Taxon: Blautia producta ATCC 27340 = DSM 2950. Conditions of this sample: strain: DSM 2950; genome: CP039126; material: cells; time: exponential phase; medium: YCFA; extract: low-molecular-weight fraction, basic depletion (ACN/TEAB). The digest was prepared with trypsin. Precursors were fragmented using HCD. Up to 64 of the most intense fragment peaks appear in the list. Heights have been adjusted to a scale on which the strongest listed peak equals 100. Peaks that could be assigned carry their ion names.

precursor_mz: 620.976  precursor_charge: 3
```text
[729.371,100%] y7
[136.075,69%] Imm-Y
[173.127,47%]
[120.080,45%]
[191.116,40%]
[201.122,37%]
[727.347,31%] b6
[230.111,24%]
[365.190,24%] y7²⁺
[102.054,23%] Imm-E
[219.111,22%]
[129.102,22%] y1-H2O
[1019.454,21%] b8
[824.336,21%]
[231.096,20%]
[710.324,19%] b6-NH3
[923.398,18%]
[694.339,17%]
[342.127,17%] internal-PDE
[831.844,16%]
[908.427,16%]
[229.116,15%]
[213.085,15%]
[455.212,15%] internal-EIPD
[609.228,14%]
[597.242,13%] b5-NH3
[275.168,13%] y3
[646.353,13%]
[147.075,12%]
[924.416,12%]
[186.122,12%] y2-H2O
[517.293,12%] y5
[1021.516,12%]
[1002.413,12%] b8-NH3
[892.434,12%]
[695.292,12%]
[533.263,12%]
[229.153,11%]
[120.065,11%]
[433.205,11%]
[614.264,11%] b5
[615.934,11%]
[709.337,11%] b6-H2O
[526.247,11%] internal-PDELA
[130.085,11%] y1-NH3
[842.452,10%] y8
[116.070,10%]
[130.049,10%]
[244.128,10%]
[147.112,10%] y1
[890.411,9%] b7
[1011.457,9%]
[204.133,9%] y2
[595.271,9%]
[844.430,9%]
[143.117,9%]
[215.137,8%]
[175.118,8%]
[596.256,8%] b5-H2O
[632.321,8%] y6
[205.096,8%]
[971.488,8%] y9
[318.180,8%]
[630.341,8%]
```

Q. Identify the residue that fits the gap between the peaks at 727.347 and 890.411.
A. The separation is 163.064, consistent with tyrosine (Y) at residue mass 163.063.

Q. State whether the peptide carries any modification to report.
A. No reportable modification.

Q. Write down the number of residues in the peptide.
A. The peptide has 16 residues.

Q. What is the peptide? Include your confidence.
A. QHYANLYEIPDELAGK (prob. 0.99)